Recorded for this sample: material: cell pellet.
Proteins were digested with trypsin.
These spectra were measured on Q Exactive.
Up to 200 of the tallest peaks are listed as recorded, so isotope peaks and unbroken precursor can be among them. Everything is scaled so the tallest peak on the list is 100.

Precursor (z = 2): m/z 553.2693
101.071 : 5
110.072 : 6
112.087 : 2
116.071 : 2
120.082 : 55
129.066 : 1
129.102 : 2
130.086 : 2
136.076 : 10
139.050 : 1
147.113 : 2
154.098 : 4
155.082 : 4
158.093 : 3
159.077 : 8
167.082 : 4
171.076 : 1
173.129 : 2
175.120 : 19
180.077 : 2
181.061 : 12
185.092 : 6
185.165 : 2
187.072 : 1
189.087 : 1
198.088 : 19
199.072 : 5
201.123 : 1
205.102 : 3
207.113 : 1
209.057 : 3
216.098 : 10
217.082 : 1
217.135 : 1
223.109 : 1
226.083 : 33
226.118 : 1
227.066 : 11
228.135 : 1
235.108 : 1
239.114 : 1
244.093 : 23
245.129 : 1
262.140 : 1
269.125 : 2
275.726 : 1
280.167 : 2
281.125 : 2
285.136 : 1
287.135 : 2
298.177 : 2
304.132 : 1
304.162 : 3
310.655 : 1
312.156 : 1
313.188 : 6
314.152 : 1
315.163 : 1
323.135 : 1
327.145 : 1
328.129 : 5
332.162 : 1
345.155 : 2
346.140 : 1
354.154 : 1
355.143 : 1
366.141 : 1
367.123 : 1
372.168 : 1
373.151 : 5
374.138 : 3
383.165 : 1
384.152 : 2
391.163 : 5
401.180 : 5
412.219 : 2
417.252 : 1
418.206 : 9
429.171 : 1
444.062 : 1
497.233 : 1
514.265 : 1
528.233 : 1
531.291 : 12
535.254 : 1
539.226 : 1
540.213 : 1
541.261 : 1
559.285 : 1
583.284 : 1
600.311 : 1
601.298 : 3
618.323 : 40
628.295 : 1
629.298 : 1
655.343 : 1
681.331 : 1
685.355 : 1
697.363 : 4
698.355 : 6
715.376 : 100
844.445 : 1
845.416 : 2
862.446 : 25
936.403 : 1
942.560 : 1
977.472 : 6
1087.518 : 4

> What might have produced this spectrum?
QDFPSINER (99%)

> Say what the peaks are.
a1 = 101.071 | imm R-NH3 = 112.087 | imm F = 120.082 | y1-NH3 = 158.093 | int. PS-H2O = 167.082 | int. SI-CO = 173.129 | y1 = 175.120 | int. PS = 185.092 | int. SI = 201.123 | a2 = 216.098 | int. FP-CO = 217.135 | b2-H2O = 226.083 | b2-NH3 = 227.066 | int. IN = 228.135 | b2 = 244.093 | int. FP = 245.129 | int. PSI-H2O = 280.167 | y2-NH3 = 287.135 | int. PSI = 298.177 | y2 = 304.162 | int. FPS-H2O = 314.152 | int. FPS = 332.162 | b3-H2O = 373.151 | b3-NH3 = 374.138 | b3 = 391.163 | y3-NH3 = 401.180 | int. PSIN = 412.219 | y3 = 418.206 | y4-NH3 = 514.265 | y4 = 531.291 | int. PSINE = 541.261 | y5-H2O = 600.311 | y5-NH3 = 601.298 | y5 = 618.323 | y6-H2O = 697.363 | y6-NH3 = 698.355 | y6 = 715.376 | y7-NH3 = 845.416 | y7 = 862.446 | y8 = 977.472

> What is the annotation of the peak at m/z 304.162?
m/z 304.162 = y2; the last 2 residues (ER), charge 1+.